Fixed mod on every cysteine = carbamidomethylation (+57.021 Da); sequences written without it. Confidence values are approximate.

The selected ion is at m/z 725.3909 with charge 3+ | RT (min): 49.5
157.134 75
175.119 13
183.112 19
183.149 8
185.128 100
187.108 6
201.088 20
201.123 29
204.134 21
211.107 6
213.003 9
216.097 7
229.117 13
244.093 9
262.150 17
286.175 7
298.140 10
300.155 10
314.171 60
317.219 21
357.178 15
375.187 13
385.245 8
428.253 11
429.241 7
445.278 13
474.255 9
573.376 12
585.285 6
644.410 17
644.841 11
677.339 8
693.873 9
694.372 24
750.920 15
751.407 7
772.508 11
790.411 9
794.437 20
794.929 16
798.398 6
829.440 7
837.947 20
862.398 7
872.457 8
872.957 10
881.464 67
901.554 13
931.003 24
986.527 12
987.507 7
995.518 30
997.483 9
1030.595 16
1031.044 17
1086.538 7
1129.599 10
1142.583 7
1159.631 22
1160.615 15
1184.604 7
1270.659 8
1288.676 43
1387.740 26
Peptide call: LAEVSSSLVEEEEKAKQLGK
Certainty: high
PTMs: none
Monoisotopic mass: 2173.1478 Da
Share of listed intensity explained: 78%
Backbone bonds with an ion: 18 of 19
Protein match: Myosin motor domain-containing protein (DPMN_026642, A0A9D4RDQ0)
Residues: 901-920
Precursor neutral mass: 2173.151 Da
Stretches of unproven order: G19-K20
What each peak is:
  157.134 a(2)
  183.112 SL-H2O internal
  185.128 b(2)
  187.108 y(2)-NH3
  201.088 AE internal
  201.123 SL internal
  204.134 y(2)
  211.107 EV-H2O internal
  229.117 EV internal
  286.175 a(3)
  300.155 AEV internal
  314.171 b(3)
  317.219 y(3)
  375.187 SSSL internal
  428.253 y(4)-NH3
  445.278 y(4)
  573.376 y(5)
  644.410 y(6)
  644.841 y(11)++
  694.372 y(12)++
  750.920 y(13)++
  772.508 y(7)
  794.437 y(14)++
  829.440 y(15)-NH3++
  837.947 y(15)++
  872.457 y(16)-H2O++
  872.957 y(16)-NH3++
  881.464 y(16)++
  901.554 y(8)
  931.003 y(17)++
  986.527 y(18)-H2O++
  995.518 y(18)++
  1030.595 y(9)
  1031.044 y(19)++
  1159.631 y(10)
  1270.659 y(11)-H2O
  1288.676 y(11)
  1387.740 y(12)

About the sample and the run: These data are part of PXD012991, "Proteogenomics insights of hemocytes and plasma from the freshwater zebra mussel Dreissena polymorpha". The sample was sourced from Dreissena polymorpha. The proteins underwent trypsin digestion. Instrument: Q Exactive.